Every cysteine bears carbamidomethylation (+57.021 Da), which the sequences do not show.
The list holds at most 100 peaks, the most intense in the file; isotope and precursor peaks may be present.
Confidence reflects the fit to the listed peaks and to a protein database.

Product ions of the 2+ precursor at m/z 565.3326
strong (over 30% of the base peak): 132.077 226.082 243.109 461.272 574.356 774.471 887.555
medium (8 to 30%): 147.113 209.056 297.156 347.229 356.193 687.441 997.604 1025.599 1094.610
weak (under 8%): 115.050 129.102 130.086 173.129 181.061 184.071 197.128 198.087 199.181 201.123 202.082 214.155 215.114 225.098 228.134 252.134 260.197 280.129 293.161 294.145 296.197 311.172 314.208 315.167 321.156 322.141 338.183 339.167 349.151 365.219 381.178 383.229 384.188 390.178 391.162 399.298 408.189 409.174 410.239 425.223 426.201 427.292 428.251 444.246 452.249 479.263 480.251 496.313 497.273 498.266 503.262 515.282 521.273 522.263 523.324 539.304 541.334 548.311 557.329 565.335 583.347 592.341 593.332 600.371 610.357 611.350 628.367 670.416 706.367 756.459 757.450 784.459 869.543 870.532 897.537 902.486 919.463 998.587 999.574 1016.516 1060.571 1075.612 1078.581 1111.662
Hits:
- NQLSLINSIK (high)
Modified residues: none | Molecular formula: C49H88N14O16 | Monoisotopic mass: 1128.6503 Da | Mass error: +0.3 ppm | Bonds covered: 8 of 9 | Neutral mass: 1128.651 Da | Residues the ladder does not order: N1-Q2
Marked peaks:
m/z 147.113: y1
m/z 260.197: y2
m/z 347.229: y3
m/z 461.272: y4
m/z 574.356: y5
m/z 687.441: y6
m/z 774.471: y7
m/z 887.555: y8
m/z 243.109: b2
m/z 356.193: b3
m/z 129.102: y1-H2O
m/z 130.086: y1-NH3
m/z 444.246: y4-NH3
m/z 557.329: y5-NH3
m/z 670.416: y6-NH3
m/z 756.459: y7-H2O
m/z 757.450: y7-NH3
m/z 869.543: y8-H2O
m/z 870.532: y8-NH3
m/z 997.604: y9-H2O
m/z 998.587: y9-NH3
m/z 225.098: b2-H2O
m/z 226.082: b2-NH3
m/z 338.183: b3-H2O
m/z 339.167: b3-NH3
m/z 426.201: b4-NH3
m/z 215.114: a2
m/z 565.335: parent^2
m/z 173.129: int(LS-CO)
m/z 184.071: int(NS-H2O)
m/z 201.123: int(LS)
m/z 202.082: int(NS)
m/z 228.134: int(IN)
m/z 296.197: int(LSL-H2O)
m/z 297.156: int(INS-H2O)
m/z 314.208: int(LSL)
m/z 315.167: int(INS)
m/z 427.292: int(LSLI)
m/z 428.251: int(SLIN)

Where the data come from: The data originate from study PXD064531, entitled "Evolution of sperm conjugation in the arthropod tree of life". The sample: organism: Cuerna striata; material: spermatostyles (pooled from several males); extract: SDS-PAGE gel slice, in-gel tryptic digest; fraction: gel slice 2. The peptides result from digestion with trypsin. MS instrument: Orbitrap Fusion Lumos.